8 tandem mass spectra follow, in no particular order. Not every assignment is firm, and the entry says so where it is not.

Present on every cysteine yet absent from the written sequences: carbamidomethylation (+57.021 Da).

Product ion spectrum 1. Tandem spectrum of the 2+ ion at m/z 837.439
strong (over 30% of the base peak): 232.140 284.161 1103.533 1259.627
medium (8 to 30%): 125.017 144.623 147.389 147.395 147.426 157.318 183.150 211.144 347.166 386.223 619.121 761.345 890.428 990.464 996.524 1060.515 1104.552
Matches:
#1 STLIGVLTQGELDN[Deamidated]GR	90%
Calculated monoisotopic mass: 1672.8632 Da
Labelled peaks: y2 = 232.140, b3-H2O = 284.161, y3 = 347.166, y7 = 761.345, y9 = 990.464, y10 = 1103.533, y12 = 1259.627

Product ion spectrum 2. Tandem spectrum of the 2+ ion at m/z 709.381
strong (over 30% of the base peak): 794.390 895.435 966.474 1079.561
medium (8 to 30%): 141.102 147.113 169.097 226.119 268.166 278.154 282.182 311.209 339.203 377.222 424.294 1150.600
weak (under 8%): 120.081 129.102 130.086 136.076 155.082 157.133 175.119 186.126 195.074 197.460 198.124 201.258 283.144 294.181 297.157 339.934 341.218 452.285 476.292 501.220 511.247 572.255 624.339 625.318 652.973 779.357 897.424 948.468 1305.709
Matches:
#1 LGPALATGCTVVMK	99%
Calculated monoisotopic mass: 1416.7469 Da; Source protein: aldehyde dehydrogenase (NAD(+)) (LOC113503573, A0A7E5WMP6)
Labelled peaks: y1-H2O = 129.102, y1-NH3 = 130.086, internal-PA-CO = 141.102, y1 = 147.113, internal-GP = 155.082, internal-PA = 169.097, internal-GPA = 226.119, b3 = 268.166, y2 = 278.154, internal-PAL = 282.182, a4 = 311.209, b4 = 339.203, y3 = 377.222, a5 = 424.294, b5 = 452.285, y4 = 476.292, y7 = 794.390, y8 = 895.435, y9-H2O = 948.468, y9 = 966.474, y10 = 1079.561, y11 = 1150.600

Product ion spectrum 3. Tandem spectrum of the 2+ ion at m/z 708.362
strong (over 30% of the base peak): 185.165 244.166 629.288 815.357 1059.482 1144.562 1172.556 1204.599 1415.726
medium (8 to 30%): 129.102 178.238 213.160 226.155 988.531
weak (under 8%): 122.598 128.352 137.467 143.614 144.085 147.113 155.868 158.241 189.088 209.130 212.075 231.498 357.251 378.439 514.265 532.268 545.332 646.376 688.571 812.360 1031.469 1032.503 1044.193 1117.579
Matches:
#1 RIEDN[Deamidated]GEPFLPK	99%
Calculated monoisotopic mass: 1414.7092 Da; Source protein: Lymphokine-activated killer T-cell-originated protein kinase (LOC113508814, A0A7E5X5J1)
Labelled peaks: y1-H2O = 129.102, y1 = 147.113, y2-H2O = 226.155, y2 = 244.166, y3 = 357.251, b4 = 514.265, b5 = 629.288, b7 = 815.357, b9 = 1059.482, a10 = 1144.562, b10 = 1172.556, prec = 1415.726

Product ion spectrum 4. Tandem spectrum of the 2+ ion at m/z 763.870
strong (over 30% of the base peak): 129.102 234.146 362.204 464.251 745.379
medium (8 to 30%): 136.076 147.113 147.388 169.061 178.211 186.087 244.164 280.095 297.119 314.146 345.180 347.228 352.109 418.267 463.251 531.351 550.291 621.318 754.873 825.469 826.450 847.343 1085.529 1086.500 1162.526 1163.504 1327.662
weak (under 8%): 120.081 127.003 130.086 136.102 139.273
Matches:
#1 QGQQEMYMLAISK	99%
Calculated monoisotopic mass: 1525.7269 Da; Specificity: one end was not made by the enzyme
Labelled peaks: y1-H2O = 129.102, y1-NH3 = 130.086, imm(Y) = 136.076, y1 = 147.113, b2-NH3 = 169.061, b2 = 186.087, y2 = 234.146, b3-NH3 = 297.119, b3 = 314.146, y3 = 347.228, y4 = 418.267, y5 = 531.351, prec-H2O++ = 754.873, b7-H2O = 847.343, y9 = 1085.529

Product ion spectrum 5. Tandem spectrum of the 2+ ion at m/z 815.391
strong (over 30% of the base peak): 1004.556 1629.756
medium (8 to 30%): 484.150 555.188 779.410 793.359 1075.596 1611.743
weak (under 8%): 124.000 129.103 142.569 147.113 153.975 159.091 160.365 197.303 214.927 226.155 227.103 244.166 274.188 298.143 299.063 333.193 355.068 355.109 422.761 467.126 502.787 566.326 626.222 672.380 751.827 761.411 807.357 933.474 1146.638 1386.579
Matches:
#1 CN[Ammonia-loss]PEAAPKPTFTWK	75%
Labelled peaks: y1-H2O = 129.103, y1 = 147.113, imm(W) = 159.091, internal-PK = 226.155, internal-PE = 227.103, internal-PEA = 298.143, y2 = 333.193, b3 = 355.109, b4-NH3 = 467.126, b4 = 484.150, y8++ = 502.787, b5 = 555.188, b6 = 626.222, y6 = 779.410, y8 = 1004.556, y9 = 1075.596, y10 = 1146.638

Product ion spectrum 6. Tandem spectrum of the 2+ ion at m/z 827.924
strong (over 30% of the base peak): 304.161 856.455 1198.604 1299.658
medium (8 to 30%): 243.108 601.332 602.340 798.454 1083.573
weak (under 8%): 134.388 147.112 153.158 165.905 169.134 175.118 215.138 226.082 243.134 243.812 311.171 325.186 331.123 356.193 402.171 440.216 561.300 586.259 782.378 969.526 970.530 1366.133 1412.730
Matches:
#1 QNITN[Deamidated]NIPQVLDER	98%
Calculated monoisotopic mass: 1653.8322 Da; Source protein: Protein-associating with the carboxyl-terminal domain of ezrin (LOC113492504, A0A7E5VBW5)
Labelled peaks: y1 = 175.118, internal-IT = 215.138, b2-NH3 = 226.082, b2 = 243.108, y2 = 304.161, internal-NIP = 325.186, internal-TN[Deamidated]N = 331.123, b3 = 356.193, b4-NH3 = 440.216, b7-NH3 = 782.378, y7 = 856.455, y8 = 969.526, y8 isotope = 970.530, y9 = 1083.573, y10 = 1198.604, y11 = 1299.658, y12 = 1412.730

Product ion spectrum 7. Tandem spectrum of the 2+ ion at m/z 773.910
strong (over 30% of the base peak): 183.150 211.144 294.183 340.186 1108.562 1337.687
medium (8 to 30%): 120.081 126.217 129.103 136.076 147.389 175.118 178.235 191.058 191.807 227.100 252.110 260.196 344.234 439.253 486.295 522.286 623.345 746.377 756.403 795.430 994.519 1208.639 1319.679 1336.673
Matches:
#1 PLEVNAQTATIDFK	99%
Calculated monoisotopic mass: 1545.8039 Da; Source protein: Iron-sulfur clusters transporter ABCB7, mitochondrial (LOC113502724, A0A7E5WHH6)
Labelled peaks: imm(F) = 120.081, y1-H2O = 129.103, a2 = 183.150, b2 = 211.144, y2 = 294.183, b3 = 340.186, b4 = 439.253, y4 = 522.286, y5 = 623.345, y7 = 795.430, y9 = 994.519, y10 = 1108.562, y12 = 1336.673

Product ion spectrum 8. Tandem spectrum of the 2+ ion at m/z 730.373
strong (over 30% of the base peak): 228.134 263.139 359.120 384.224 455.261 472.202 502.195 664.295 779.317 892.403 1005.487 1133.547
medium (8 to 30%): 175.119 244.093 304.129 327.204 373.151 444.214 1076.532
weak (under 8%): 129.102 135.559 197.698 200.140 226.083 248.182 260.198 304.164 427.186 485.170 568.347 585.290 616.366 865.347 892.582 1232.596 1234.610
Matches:
#1 [Carbamyl]-AIVGALLDSSGEER	90%
Calculated monoisotopic mass: 1458.7314 Da; Source protein: Large ribosomal subunit protein mL44 (LOC113503182, A0A7E5WL14)
Labelled peaks: y1 = 175.119, a2 = 200.140, b2 = 228.134, y2 = 304.164, b3 = 327.204, b4 = 384.224, b5 = 455.261, b6 = 568.347, y6 = 664.295, y7 = 779.317, y8 = 892.403, y9 = 1005.487, y10 = 1076.532, y11 = 1133.547

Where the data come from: The study covers Spodoptera frugiperda and Trichoplusia ni. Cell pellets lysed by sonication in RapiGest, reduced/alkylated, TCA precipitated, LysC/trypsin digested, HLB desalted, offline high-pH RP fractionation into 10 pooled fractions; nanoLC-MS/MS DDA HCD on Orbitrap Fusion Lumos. Digestion was done with trypsin. Fragments with a clear isotope pattern were recalculated as singly charged ions.